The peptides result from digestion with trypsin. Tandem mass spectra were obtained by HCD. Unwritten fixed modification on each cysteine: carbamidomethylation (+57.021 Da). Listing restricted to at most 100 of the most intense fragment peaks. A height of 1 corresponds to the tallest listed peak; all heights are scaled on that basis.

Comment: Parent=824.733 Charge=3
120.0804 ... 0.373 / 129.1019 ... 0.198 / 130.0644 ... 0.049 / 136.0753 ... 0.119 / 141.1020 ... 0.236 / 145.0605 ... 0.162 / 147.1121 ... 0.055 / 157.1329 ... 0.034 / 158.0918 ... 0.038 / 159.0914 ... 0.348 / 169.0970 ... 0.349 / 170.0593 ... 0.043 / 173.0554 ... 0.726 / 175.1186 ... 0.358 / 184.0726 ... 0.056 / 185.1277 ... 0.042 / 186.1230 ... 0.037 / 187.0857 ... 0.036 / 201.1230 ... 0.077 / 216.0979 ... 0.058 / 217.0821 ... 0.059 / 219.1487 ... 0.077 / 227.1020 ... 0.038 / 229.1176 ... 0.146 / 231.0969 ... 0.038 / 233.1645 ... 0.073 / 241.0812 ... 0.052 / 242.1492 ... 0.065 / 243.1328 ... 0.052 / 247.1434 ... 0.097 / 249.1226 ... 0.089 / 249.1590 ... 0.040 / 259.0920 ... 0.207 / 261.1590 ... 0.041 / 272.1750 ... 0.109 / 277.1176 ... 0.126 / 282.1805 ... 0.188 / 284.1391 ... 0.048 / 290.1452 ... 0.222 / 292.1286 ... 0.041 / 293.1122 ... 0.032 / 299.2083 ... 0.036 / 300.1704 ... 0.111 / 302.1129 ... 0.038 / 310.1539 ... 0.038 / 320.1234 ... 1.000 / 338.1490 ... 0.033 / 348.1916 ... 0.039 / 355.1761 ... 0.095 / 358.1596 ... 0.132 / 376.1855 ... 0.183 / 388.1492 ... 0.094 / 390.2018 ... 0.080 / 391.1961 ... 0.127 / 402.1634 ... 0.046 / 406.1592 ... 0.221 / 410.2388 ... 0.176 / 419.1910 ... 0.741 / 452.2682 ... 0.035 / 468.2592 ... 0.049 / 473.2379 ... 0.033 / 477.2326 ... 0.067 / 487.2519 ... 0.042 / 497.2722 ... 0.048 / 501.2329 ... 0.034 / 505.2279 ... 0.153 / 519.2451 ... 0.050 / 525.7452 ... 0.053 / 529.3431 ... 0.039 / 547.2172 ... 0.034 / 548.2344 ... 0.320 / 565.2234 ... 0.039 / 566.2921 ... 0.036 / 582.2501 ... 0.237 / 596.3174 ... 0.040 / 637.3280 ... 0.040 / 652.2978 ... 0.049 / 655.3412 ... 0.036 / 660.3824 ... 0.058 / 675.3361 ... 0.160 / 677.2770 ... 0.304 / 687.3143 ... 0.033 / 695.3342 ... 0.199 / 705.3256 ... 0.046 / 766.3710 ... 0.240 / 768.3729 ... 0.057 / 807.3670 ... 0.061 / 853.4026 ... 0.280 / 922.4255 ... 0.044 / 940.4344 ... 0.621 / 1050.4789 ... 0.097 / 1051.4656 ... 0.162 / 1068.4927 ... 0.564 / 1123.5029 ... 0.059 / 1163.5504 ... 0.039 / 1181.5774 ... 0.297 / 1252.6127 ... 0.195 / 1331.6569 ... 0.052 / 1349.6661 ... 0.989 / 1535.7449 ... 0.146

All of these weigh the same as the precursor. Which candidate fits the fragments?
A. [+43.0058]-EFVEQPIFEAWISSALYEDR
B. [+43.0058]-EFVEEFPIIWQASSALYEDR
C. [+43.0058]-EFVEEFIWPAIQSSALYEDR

C

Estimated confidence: very strong
Annotation: {"120.08": "imm(F)", "136.08": "imm(Y)", "141.10": "int(PA-CO)", "145.06": "a1+", "157.13": "int(AI-CO)", "158.09": "y1-NH3+", "159.09": "imm(W)", "169.10": "int(PA)", "173.06": "b1+", "175.12": "y1+", "185.13": "int(AI)", "201.12": "int(VE-CO)", "216.10": "int(QS)", "219.15": "int(FV-CO)", "229.12": "int(VE)", "231.10": "int(EE-CO)", "233.16": "int(FI-CO)", "241.08": "int(EE-H2O)", "242.15": "int(IQ)", "247.14": "int(FV)", "249.12": "int(EF-CO)", "259.09": "int(EE)", "261.16": "int(FI)", "272.18": "int(IW-CO)", "277.12": "int(EF)", "282.18": "int(PAI)", "284.14": "int(WP)", "290.15": "y2+", "292.13": "a2+", "293.11": "int(YE)", "300.17": "int(IW)", "302.11": "b2-H2O+", "320.12": "b2+", "348.19": "int(ALY)", "355.18": "int(WPA)", "358.16": "int(VEE)", "376.19": "int(FVE)", "388.15": "int(EEF-H2O)", "390.20": "int(EFI)", "391.20": "a3+", "402.16": "y3-NH3+", "406.16": "int(EEF)", "410.24": "int(PAIQ)", "419.19": "b3+", "468.26": "int(IWPA)", "477.23": "int(ALYE)", "497.27": "int(PAIQS)", "505.23": "int(FVEE)", "519.25": "int(EEFI)", "525.75": "y9-H2O++", "548.23": "b4+", "565.22": "y4-NH3+", "582.25": "y4+", "675.34": "y12++", "677.28": "b5+", "695.33": "y5+", "766.37": "y6+", "768.37": "y13++", "853.40": "y7+", "922.43": "y8-H2O+", "940.43": "y8+", "1050.48": "y9-H2O+", "1051.47": "y9-NH3+", "1068.49": "y9+", "1123.50": "b8+", "1181.58": "y10+", "1252.61": "y11+", "1331.66": "y12-H2O+", "1349.67": "y12+", "1535.74": "y13+"}